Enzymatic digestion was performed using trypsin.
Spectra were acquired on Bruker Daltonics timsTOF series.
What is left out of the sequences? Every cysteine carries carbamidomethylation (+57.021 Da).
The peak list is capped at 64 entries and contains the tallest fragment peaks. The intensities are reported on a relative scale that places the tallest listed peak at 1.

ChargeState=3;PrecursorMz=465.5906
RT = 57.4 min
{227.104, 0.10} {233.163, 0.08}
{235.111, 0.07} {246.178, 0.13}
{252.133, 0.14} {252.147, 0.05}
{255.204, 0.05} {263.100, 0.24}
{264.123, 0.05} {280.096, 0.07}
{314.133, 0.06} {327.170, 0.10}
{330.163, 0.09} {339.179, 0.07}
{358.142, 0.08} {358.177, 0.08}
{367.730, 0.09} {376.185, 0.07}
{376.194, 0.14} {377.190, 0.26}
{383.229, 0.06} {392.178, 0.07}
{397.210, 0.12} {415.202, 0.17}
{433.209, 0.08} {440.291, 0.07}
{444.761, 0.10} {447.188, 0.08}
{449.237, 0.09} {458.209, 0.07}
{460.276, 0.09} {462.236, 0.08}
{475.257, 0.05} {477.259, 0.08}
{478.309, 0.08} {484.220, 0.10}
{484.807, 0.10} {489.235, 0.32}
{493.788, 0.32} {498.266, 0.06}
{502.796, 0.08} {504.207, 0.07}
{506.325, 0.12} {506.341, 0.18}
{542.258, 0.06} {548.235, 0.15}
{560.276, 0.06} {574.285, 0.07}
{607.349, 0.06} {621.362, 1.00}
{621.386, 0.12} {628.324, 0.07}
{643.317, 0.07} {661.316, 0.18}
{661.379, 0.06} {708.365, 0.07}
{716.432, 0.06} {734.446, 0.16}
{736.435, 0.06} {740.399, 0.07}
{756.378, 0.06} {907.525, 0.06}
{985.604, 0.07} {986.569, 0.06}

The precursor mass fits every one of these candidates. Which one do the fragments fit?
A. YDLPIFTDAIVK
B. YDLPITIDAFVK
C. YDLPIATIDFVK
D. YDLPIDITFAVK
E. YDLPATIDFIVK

E (YDLPATIDFIVK).

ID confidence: very high
Marked peaks: 246.178 y2, 506.341 y4, 621.362 y5, 734.446 y6, 367.730 y6^2, 392.178 b3, 489.235 b4, 560.276 b5, 661.316 b6, 716.432 y6-18, 444.761 y8-18^2, 986.569 y9-17, 493.788 y9-17^2, 607.349 y11-18^2, 542.258 b5-18, 643.317 b6-18, 756.378 b7-18, 376.185 int IDF, 383.229 int LPAT, 397.210 int DLPA, 475.257 int DFIV